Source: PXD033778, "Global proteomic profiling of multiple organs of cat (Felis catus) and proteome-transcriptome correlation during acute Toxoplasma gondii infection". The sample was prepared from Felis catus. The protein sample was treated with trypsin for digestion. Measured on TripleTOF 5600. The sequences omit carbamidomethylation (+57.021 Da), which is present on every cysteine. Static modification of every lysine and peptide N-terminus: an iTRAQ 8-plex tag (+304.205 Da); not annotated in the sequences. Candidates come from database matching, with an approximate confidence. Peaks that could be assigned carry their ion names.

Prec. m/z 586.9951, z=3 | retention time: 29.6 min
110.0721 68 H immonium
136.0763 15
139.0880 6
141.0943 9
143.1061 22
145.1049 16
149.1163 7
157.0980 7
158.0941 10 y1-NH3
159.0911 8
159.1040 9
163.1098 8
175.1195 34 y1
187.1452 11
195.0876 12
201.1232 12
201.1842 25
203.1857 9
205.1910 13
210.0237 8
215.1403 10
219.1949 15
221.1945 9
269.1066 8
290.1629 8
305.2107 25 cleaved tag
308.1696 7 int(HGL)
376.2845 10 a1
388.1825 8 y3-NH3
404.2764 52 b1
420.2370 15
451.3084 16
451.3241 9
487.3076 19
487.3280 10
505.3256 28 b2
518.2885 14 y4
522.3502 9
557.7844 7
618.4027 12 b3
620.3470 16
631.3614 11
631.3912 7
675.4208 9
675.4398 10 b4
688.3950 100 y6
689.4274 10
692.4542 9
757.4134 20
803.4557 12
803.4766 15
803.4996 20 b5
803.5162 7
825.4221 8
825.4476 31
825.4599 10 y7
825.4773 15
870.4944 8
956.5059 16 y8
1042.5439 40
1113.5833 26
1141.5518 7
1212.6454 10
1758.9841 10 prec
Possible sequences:
#1 VTLGQMHGLLTER | almost certain, 99%
Calculated mass: 1757.9765 Da | Error: -7.4 ppm | Explained intensity: 42% | Bond coverage: 9 of 12 | Protein match: [Pyruvate dehydrogenase [acetyl-transferring]]-phosphatase 1, mitochondrial (PDP1, A0ABI7ZAV3) | Measured neutral mass: 1757.963 Da | Order taken from the database: G8-L9, L10-E12